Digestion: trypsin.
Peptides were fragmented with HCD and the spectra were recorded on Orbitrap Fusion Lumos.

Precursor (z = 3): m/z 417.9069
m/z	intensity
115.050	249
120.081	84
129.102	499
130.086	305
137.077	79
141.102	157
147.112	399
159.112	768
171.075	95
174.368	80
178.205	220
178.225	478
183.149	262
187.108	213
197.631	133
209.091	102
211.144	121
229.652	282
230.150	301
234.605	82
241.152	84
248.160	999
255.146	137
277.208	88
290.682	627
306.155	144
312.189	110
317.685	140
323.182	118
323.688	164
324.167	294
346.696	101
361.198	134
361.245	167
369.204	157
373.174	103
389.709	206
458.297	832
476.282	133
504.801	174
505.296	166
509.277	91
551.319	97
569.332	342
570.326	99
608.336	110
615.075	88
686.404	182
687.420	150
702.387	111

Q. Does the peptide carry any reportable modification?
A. Affirmative: a diglycine remnant of ubiquitin on K4.

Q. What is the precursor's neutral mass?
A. 1250.699 Da, which is the difference m/z − 1.00728 multiplied by 3.

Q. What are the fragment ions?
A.
y1 147.112
y2 248.160
y3 361.245
y4 458.297
y4^2+ 229.652
y6 686.404
b2 187.108
b3 324.167
y1-H2O 129.102
y1-NH3 130.086
y2-H2O 230.150
y5-H2O 569.332
b3-H2O 306.155
a2 159.112
internal PI-CO 183.149
internal PI 211.144
internal PIT 312.189

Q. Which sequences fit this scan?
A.
- SVHK[GG]VEPITK	high, 99%

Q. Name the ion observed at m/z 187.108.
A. m/z 187.108 represents b2, namely the first 2 residues (SV), charge 1+.

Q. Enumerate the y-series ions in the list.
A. y1, y2, y3, y4 and y6.

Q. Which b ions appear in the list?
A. b2 and b3.

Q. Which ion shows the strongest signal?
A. m/z 248.160 represents y2, namely the last 2 residues (TK), charge 1+.